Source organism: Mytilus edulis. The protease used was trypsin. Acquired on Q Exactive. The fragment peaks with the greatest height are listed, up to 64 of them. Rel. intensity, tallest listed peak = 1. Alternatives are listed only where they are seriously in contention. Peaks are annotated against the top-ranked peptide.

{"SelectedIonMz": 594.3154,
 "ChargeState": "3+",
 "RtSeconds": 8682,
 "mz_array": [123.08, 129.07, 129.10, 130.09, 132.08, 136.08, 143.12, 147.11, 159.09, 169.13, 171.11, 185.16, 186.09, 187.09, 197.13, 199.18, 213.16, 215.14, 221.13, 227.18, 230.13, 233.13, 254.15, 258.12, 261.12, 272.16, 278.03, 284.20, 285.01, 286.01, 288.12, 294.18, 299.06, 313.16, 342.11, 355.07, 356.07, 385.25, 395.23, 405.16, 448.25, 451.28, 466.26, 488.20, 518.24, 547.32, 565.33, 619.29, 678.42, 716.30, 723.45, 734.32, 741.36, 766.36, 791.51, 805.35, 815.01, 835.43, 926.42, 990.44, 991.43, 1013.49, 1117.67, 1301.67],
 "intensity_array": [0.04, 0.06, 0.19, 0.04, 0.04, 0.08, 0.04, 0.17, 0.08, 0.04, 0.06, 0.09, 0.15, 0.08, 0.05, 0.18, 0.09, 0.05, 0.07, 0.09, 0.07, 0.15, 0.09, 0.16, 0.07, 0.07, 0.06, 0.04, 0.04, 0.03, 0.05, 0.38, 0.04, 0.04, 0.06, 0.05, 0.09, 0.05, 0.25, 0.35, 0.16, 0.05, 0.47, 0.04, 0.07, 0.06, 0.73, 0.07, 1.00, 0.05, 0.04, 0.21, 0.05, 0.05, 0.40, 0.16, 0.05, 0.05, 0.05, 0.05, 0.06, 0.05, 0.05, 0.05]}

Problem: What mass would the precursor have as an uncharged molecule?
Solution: Multiplying (m/z − 1.00728) by 3 gives a neutral mass of 1779.924 Da.

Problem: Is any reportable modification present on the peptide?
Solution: Yes. Present: oxidation on M3.

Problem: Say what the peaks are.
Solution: 678.42 is y6, 565.33 is y5, 466.26 is y4, 791.51 is y7, 294.18 is y2, 405.16 is b3, 395.23 is y3, 734.32 is b6, 129.10 is y1-H2O, 199.18 is internal II-CO, 147.11 is y1, 448.25 is y4-H2O, 258.12 is b2, 805.35 is b7, 186.09 is internal GQ, 233.13 is internal M[+15.9949]I-CO, 213.16 is internal IV, 254.15 is internal VAT-H2O, 185.16 is internal IV-CO, 227.18 is internal II, 159.09 is imm(W), 272.16 is internal VAT, 261.12 is internal M[+15.9949]I, 619.29 is b5, 230.13 is a2, 518.24 is b4, 129.07 is internal AG, 171.11 is internal VA, 547.32 is y5-H2O, 197.13 is internal IT-H2O, 990.44 is b9, 741.36 is b7-CH4SO, 451.28 is y8-H2O++, 288.12 is internal TDA, 385.25 is internal IVAT, 215.14 is internal IT, 284.20 is internal IVA, 143.12 is internal VA-CO, 130.09 is y1-NH3

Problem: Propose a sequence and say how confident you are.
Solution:
1. AWM[+15.9949]ITDAGQIIVATFK, 99%